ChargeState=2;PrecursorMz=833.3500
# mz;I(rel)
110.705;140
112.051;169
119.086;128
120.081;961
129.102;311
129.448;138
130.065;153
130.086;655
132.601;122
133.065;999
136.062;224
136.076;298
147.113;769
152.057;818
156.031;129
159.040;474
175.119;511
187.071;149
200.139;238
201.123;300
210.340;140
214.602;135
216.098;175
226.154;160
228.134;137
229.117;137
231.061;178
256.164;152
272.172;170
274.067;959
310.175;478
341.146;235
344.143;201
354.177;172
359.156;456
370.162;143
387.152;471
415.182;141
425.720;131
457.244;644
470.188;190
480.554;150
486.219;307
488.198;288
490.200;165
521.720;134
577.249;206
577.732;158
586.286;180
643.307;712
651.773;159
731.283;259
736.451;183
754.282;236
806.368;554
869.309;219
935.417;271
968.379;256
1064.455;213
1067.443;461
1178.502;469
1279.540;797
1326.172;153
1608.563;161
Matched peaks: 147.113 = y1; 310.175 = y2; 457.244 = y3; 586.286 = y4; 643.307 = y5; 806.368 = y6; 935.417 = y7; 1064.455 = y8; 1178.502 = y9; 1279.540 = y10; 159.040 = b1; 274.067 = b2; 387.152 = b3; 488.198 = b4; 731.283 = b6; 129.102 = y1-18; 130.086 = y1-17; 470.188 = b4-18; 359.156 = a3; 187.071 = internal GE; 201.123 = internal DI-28; 216.098 = internal TN; 229.117 = internal DI; 120.081 = imm F; 136.076 = imm Y
Leading candidate: [Carbamyl]-DDITNEEYGEFYK, probability 99%
Monoisotopic mass: 1664.6842 Da
Precursor mass error: +0.7 ppm
Order not fixed by the main ion series: none

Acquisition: Derived from Homo sapiens. Sample details: method: Q Exactive. The experiment used HCD for fragmentation.